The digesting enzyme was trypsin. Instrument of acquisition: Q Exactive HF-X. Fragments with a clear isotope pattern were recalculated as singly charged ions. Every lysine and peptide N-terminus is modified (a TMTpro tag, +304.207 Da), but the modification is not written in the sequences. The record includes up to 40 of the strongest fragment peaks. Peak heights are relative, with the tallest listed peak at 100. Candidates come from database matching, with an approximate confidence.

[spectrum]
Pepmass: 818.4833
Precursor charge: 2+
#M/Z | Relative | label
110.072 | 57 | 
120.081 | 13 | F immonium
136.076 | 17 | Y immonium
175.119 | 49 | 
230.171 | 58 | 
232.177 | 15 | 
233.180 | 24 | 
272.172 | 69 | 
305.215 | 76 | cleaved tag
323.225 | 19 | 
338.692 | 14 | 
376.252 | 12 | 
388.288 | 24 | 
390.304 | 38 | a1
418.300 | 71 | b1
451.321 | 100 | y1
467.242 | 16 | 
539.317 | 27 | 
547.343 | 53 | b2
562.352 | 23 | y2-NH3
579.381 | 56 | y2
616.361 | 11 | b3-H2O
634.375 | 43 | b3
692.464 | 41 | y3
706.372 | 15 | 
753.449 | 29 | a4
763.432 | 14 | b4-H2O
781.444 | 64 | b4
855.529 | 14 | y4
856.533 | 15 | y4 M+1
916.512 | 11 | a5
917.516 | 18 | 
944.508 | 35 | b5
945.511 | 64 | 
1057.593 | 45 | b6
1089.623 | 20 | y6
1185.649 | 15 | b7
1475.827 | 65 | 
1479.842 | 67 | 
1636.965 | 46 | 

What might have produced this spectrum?
LESFYIQK [0.99]